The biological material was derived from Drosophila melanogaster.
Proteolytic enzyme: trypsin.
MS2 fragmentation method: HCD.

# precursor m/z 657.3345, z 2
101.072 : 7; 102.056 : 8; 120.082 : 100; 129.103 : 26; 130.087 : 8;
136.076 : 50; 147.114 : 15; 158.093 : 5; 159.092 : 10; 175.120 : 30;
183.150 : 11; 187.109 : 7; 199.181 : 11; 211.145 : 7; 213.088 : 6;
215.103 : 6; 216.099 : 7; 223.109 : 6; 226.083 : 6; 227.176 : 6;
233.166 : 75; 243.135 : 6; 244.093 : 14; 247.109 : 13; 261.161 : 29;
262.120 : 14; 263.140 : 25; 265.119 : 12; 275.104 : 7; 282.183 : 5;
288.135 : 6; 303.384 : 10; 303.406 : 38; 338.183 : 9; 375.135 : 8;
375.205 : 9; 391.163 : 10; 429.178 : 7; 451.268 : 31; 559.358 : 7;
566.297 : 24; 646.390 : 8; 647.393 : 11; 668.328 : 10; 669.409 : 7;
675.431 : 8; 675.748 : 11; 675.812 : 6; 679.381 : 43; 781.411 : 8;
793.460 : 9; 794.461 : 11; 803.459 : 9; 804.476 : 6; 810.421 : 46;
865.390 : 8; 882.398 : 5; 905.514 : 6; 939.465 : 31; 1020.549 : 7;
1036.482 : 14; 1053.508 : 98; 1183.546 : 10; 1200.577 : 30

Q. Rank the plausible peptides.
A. IFNEMLDLYR
Confidence: 0.99
Other possibilities: none

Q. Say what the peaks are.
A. E immonium = 102.056 | F immonium = 120.082 | Y immonium = 136.076 | y1-NH3 = 158.093 | y1 = 175.120 | internal-NE-CO = 216.099 | internal-NE-H2O = 226.083 | a2 = 233.166 | internal-NE = 244.093 | b2 = 261.161 | internal-FN = 262.120 | y2 = 338.183 | internal-NEM = 375.135 | b3 = 375.205 | internal-FNE = 391.163 | y3 = 451.268 | y4 = 566.297 | y5 = 679.381 | y6 = 810.421 | y7 = 939.465 | y8-NH3 = 1036.482 | y8 = 1053.508 | y9-NH3 = 1183.546 | y9 = 1200.577

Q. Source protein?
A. Puromycin-sensitive aminopeptidase (Psa-RC, E8NH92), residues 922 to 931; the same sequence is also encoded elsewhere (other genes: 3).

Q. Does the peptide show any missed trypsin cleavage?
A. None.

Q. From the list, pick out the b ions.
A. b2 and b3.

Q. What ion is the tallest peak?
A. m/z 120.082 is F immonium: the immonium ion of phenylalanine.